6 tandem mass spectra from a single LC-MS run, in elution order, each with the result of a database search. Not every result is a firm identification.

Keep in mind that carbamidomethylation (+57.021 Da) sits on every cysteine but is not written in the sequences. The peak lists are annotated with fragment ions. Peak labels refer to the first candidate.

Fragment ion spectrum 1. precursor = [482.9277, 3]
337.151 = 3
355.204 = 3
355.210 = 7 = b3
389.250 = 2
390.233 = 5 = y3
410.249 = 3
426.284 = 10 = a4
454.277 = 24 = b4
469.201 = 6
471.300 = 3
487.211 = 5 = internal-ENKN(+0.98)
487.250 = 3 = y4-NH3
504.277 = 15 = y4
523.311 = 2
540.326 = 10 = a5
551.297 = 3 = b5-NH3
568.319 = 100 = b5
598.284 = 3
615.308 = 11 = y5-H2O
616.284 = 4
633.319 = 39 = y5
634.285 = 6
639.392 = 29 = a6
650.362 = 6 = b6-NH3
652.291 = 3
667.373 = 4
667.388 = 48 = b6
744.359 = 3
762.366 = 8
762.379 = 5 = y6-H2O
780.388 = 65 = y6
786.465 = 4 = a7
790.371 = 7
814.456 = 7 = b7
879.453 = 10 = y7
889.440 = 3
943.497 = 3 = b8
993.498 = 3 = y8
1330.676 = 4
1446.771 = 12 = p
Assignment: RPTVNVFENKN(+0.98)K (0.75) or RPTVNVFEN(+0.98)KNK (0.15)
These differ only in where the modification sits.

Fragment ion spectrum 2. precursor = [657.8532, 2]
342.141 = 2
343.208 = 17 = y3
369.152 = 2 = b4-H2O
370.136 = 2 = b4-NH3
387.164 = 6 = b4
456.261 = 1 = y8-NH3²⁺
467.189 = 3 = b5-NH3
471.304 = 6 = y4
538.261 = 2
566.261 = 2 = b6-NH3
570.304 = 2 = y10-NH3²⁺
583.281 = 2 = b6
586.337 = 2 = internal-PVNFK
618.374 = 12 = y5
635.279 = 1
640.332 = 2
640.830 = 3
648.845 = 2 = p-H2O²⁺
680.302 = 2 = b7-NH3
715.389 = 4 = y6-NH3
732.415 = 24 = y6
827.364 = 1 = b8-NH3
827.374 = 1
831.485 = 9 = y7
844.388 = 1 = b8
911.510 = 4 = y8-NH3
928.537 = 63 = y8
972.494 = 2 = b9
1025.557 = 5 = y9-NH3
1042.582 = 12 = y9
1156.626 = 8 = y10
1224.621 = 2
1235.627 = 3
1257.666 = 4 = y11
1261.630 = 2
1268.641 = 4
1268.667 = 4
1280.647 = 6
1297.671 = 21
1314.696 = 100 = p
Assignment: GTNNPVNFKPAR (0.99)
Matched intensity: 85%

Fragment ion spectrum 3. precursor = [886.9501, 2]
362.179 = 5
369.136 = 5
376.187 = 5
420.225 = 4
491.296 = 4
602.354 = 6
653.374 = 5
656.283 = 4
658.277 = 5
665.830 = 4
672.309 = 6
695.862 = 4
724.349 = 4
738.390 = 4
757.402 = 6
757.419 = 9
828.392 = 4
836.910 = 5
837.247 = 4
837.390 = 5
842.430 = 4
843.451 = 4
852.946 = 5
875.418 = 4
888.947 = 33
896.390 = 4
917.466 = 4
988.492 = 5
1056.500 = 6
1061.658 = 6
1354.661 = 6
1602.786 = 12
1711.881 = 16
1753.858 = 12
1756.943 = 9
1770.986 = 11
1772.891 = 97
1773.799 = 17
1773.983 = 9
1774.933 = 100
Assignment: no confident match

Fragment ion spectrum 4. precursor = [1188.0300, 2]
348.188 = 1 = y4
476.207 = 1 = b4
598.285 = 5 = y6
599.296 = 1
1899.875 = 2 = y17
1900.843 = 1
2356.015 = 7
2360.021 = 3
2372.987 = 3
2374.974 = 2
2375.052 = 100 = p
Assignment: FVNDPYN(+0.98)YNSTYNAISYSGGK (0.15) or FVNDPYNYNSTYN(+0.98)AISYSGGK (0.15) or FVNDPYNYN(+0.98)STYNAISYSGGK (0.15)
These differ only in where the modification sits.

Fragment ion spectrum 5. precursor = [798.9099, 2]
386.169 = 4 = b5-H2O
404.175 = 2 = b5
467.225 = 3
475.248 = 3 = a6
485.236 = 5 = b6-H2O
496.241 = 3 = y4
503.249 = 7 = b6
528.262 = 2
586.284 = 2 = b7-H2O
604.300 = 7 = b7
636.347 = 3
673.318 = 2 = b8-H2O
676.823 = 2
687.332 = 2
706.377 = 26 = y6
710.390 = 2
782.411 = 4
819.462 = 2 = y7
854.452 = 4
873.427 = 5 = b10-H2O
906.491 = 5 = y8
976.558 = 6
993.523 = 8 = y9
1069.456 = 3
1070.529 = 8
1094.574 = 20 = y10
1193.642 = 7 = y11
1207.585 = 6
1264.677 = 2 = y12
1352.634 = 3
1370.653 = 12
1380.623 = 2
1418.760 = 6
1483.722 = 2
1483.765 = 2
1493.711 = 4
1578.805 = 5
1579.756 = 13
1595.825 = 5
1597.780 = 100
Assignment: TSGSAVTSSIPLSDFK (0.99)
Matched intensity: 36%

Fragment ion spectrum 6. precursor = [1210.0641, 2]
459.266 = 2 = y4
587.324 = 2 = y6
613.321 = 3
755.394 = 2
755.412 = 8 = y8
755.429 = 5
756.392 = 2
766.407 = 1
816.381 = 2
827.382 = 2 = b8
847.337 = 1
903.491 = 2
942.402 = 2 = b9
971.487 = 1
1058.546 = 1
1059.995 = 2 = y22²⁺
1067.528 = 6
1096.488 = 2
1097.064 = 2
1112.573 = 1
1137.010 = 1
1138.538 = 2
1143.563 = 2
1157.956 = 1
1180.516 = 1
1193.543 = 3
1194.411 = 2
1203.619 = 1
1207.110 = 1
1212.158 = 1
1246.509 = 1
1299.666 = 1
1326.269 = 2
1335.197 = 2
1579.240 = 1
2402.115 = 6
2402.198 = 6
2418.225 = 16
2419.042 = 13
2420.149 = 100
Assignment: WNQGGNVADFGANN(+0.98)AFPAGAGINR (0.45) or WNQGGNVADFGAN(+0.98)NAFPAGAGINR (0.30)
These differ only in where the modification sits.

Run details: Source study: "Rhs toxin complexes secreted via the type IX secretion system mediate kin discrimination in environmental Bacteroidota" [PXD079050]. Source species: Chryseobacterium nematophagum. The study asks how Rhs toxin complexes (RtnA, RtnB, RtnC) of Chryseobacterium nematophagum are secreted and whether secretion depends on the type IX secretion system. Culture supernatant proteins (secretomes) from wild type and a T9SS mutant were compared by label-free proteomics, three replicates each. Sample conditions: material: culture supernatant (secreted proteins); genotype: wild type; time: overnight culture; extract: TCA precipitation. Protease: trypsin. Tandem mass spectra were obtained on timsTOF HT.